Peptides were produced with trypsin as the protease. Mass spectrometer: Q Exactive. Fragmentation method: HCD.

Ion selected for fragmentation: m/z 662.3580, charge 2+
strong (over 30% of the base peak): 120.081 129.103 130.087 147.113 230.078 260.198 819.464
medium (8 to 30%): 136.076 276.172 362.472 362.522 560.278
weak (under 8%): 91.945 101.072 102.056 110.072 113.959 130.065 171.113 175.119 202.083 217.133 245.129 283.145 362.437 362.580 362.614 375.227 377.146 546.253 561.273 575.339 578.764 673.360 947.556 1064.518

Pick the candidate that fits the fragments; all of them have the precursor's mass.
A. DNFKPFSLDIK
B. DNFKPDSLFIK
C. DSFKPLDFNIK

Select A (DNFKPFSLDIK). b and y ions matched: 9 for A, 7 for B and 3 for C.

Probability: 99%
Fragment ions: 120.081 imm F, 129.103 y1-18, 130.087 y1-17, 147.113 y1, 202.083 a2, 217.133 int. PF-28, 230.078 b2, 245.129 int. PF, 260.198 y2, 276.172 int. FK, 375.227 y3, 377.146 b3, 560.278 int. PFSLD, 575.339 y5, 673.360 int. PFSLDI, 819.464 y7, 947.556 y8, 1064.518 b9